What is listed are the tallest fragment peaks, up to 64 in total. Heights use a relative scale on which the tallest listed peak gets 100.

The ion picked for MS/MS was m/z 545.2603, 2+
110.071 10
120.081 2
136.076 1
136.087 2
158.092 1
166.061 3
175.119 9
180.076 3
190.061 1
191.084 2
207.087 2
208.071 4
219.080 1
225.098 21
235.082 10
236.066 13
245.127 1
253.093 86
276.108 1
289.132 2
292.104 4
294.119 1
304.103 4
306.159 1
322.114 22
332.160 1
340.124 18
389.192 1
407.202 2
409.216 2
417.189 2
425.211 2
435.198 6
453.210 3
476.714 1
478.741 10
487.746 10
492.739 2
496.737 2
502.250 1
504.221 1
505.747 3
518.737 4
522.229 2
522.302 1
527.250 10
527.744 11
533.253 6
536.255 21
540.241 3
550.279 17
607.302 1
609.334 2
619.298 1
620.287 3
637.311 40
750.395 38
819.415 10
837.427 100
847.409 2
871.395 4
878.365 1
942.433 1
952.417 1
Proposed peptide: DHSISPFMR
Confidence in the match: 0.99
Molecular formula: C47H72N14O14S
Error: -1.2 ppm
Explained intensity: 82%
Order not shown by the fragments: P6-F7
What each peak is: 110.071 (Imm-H), 120.081 (Imm-F), 158.092 (y1-NH3), 175.119 (y1), 225.098 (a2), 235.082 (b2-H2O), 245.127 (internal-PF), 253.093 (b2), 289.132 (y2-NH3), 306.159 (y2), 322.114 (b3-H2O), 332.160 (internal-SPF), 340.124 (b3), 425.211 (a4), 435.198 (b4-H2O), 453.210 (b4), 478.741 (y8-H2O(2+)), 487.746 (y8(2+)), 522.229 (b5-H2O), 533.253 (y4-NH3), 536.255 (precursor-H2O(2+)), 540.241 (b5), 550.279 (y4), 619.298 (y5-H2O), 620.287 (y5-NH3), 637.311 (y5), 750.395 (y6), 819.415 (y7-H2O), 837.427 (y7)

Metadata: The sample originates from Homo sapiens. For these spectra the fragmentation method was HCD.